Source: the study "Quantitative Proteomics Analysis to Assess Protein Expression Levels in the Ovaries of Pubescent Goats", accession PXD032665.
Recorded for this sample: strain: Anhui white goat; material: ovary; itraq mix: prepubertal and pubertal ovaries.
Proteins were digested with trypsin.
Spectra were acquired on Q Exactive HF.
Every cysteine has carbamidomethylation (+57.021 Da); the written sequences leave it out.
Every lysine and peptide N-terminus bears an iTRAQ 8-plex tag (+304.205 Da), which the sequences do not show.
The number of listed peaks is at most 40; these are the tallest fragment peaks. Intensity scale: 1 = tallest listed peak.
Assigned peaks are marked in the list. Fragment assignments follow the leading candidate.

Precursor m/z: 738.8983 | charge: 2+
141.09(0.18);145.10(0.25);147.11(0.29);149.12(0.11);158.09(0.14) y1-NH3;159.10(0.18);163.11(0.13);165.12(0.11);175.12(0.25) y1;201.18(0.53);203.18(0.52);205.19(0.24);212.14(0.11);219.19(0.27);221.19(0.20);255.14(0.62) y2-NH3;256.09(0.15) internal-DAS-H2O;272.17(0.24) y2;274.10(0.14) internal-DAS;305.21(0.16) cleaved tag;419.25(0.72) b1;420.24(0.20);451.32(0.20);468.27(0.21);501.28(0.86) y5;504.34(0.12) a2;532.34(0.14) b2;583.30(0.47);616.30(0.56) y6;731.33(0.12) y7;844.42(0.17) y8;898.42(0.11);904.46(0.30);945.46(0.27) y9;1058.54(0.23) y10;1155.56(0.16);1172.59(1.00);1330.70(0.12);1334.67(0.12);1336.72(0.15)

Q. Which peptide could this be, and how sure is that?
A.
1) NITLDDASAPR (very high, 99%)

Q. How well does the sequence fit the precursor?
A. -4.5 ppm, based on a calculated m/z of 738.9016.

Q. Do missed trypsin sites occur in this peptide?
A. It has none.